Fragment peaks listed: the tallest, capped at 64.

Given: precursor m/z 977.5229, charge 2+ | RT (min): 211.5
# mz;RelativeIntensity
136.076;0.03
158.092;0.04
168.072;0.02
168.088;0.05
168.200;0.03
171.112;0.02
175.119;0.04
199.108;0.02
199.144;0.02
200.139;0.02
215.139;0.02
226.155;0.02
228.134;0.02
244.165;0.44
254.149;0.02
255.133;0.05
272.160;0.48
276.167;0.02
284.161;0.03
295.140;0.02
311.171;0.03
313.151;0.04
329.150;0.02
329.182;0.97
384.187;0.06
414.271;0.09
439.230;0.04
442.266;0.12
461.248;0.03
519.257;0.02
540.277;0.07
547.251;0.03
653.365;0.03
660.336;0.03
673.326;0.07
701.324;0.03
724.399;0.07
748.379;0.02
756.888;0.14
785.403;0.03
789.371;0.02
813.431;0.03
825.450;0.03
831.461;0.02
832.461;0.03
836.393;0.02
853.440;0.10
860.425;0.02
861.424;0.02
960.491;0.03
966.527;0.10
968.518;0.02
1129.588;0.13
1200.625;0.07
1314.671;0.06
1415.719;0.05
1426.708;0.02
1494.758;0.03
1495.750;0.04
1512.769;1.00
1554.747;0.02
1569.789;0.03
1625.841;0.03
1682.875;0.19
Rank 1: (+57.02)-TLGLPTNAYIEALTYTR (prob. 0.60)
Observed mass: 1953.031 Da
Fragment ions: 136.08 = Imm-Y, 158.09 = y1-NH3, 171.11 = internal LG, 175.12 = y1, 199.11 = internal PT, 215.14 = internal LT, 244.17 = a2, 254.15 = b2-H2O, 272.16 = b2, 276.17 = y2, 295.14 = internal PTN-H2O, 311.17 = b3-H2O, 313.15 = internal PTN, 329.18 = b3, 384.19 = internal PTNA, 414.27 = a4, 439.23 = y3, 442.27 = b4, 540.28 = y4, 547.25 = internal PTNAY, 653.37 = y5, 660.34 = internal PTNAYI, 724.40 = y6, 748.38 = y13-NH3 2+, 756.89 = y13 2+, 813.43 = y14 2+, 825.45 = b8, 853.44 = y7, 966.53 = y8, 968.52 = precursor-H2O 2+, 1129.59 = y9, 1200.63 = y10, 1314.67 = y11, 1415.72 = y12, 1494.76 = y13-H2O, 1495.75 = y13-NH3, 1512.77 = y13, 1625.84 = y14, 1682.88 = y15

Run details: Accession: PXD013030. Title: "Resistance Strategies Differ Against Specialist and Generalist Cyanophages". The enzyme used for digestion was trypsin. Measured on Q Exactive (HCD).